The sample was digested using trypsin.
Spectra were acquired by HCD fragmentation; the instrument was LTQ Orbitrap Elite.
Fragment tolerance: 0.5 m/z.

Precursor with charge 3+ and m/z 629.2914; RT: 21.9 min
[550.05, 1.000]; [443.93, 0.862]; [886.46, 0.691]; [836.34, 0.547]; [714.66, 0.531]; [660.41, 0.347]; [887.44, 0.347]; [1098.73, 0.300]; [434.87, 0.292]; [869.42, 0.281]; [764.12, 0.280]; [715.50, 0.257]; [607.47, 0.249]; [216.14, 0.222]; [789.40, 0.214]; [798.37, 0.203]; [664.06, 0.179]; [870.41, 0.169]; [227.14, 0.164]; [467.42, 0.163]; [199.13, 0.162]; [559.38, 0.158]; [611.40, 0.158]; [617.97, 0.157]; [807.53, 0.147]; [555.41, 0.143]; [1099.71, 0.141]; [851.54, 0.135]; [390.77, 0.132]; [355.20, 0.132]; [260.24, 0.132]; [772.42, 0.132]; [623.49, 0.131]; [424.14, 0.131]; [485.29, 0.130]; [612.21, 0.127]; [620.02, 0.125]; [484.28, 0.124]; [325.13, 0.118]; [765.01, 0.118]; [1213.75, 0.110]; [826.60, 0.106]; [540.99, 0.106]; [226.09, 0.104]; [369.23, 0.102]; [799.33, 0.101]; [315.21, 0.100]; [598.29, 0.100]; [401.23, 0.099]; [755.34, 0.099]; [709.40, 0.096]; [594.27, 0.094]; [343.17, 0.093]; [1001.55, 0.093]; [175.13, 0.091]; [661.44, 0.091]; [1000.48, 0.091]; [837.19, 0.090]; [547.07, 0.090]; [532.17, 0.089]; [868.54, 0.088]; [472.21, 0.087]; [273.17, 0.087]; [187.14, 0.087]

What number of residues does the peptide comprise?
It has 18 residues.

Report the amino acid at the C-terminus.
R, that is, arginine.

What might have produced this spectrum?
APEQEATAAMPETSAPER
Est. probability: 99%

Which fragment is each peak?
175.13 -> y1; 401.23 -> y3; 443.93 -> y8^2+; 472.21 -> y4; 555.41 -> b5; 559.38 -> y5; 598.29 -> a6; 623.49 -> precursor-H2O^3+; 660.41 -> y6; 661.44 -> y6 13C; 772.42 -> y7-NH3; 789.40 -> y7; 798.37 -> b8; 799.33 -> b8 13C; 869.42 -> b9; 870.41 -> b9 13C; 886.46 -> y8; 887.44 -> y8 13C; 1000.48 -> b10

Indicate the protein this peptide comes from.
Translation initiation factor IF-2 (infB, Q72ER1, Nitratidesulfovibrio vulgaris), residues 88 to 105.

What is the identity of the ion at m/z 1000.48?
m/z 1000.48, ion b10, the first 10 residues (APEQEATAAM), charge 1+.